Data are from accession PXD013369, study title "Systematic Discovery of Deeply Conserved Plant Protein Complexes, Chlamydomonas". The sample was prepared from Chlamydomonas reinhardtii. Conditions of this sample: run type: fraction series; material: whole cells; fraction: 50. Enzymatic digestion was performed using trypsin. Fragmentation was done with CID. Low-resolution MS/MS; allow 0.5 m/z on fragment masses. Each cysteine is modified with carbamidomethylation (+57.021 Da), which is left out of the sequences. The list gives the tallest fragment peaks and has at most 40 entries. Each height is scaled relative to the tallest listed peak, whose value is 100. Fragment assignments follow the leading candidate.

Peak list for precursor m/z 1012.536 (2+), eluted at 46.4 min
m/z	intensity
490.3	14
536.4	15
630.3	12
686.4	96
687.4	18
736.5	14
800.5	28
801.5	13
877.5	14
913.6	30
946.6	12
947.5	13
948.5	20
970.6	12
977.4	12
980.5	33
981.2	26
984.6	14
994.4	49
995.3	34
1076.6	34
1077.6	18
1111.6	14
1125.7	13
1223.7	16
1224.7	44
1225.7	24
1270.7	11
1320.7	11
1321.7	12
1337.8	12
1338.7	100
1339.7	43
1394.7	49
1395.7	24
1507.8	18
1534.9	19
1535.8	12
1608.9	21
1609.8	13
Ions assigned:
490.3 → y_4
630.3 → b_6
686.4 → y_6
687.4 → b_7
801.5 → b_8
913.6 → y_9
947.5 → y_18++
948.5 → b_9
1076.6 → y_10
1077.6 → y_10 isotope
1111.6 → b_10
1223.7 → y_11
1225.7 → b_12
1320.7 → b_13-H2O or y_12-NH3
1321.7 → b_13-NH3
1337.8 → y_12
1338.7 → b_13
1339.7 → b_13 isotope
1394.7 → y_13
1395.7 → y_13 isotope
1507.8 → y_14
1534.9 → b_15
1535.8 → b_15 isotope
1608.9 → y_15
1609.8 → y_15 isotope
Call: MKGVTIGNFYGGIPVTQNK
Match probability: 0.99
PTMs: none
Molecular formula: C91H146N24O26S
Calculated mass: 2023.0561 Da
Backbone bonds with an ion: 11 of 18
Protein: RNA helicase (CHLRE_17g719000v5, A8JIJ1)
Position in protein: 135-153
Taxon: Chlamydomonas reinhardtii
Measured neutral mass: 2023.057 Da
Residues whose order the peaks leave open: K2-V4, P14-V15, T16-K19